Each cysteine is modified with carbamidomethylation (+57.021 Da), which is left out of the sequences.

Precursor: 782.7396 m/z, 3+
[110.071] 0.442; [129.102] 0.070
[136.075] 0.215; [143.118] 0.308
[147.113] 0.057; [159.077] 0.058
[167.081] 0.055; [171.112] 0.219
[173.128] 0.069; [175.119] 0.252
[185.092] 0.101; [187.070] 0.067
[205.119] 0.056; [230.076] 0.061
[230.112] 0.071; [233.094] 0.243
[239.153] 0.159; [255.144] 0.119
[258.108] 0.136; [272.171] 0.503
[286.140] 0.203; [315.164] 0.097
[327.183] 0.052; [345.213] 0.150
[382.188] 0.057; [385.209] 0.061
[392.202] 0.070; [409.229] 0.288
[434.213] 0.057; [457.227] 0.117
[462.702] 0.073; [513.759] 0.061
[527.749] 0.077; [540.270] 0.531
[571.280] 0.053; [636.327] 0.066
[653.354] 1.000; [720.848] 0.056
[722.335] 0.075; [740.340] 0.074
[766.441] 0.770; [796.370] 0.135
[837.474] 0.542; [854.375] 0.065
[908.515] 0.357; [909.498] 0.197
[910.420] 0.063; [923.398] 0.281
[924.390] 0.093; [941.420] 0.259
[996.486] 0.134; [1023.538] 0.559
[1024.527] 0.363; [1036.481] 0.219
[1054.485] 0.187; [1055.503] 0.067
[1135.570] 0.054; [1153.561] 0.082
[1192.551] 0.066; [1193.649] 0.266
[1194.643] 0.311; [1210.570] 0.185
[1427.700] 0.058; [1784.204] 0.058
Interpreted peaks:
y1 +R 175.119
y2 +P 272.171
y3 +H 409.229
y3++ 205.119
y4 +M 540.270
y5 +L 653.354
y5++ 327.183
y6 +I 766.441
y7 +A 837.474
y8 +A 908.515
y9 +D 1023.538
y11 +GI 1193.649
b6 740.340
b7 +N 854.375
b8 +S 941.420
b9 +I 1054.485
b9++ 527.749
b10 +V 1153.561
b11 +G 1210.570
y2-NH3 255.144
y3-NH3 392.202
y5-NH3 636.327
b6-H2O 722.335
b8-H2O 923.398
b8-NH3 924.390
b8-NH3++ 462.702
b9-H2O 1036.481
b10-H2O 1135.570
a2 233.094
internal-GI-CO 143.118
internal-DA-CO 159.077
internal-GI 171.112
internal-DA 187.070
internal-TQ 230.112
internal-DAA 258.108
internal-GID 286.140
internal-NSI 315.164
internal-LMH 382.188
internal-VGID 385.209
imm H 110.071
y11 iso1 1194.643
Possible sequences:
#1 EMTQLHNSIVGIDAAILMHPR: 99%
Molecular formula: C101H168N30O30S2
Matched intensity: 80%
Cleavages seen: 15 of 20
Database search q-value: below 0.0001
Observed mass: 2345.197 Da
Stretches of unproven order: E1-H6

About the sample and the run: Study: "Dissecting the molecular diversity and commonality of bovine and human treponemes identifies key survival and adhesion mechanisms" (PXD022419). The digest was prepared with trypsin. For these measurements the instrument was Q Exactive.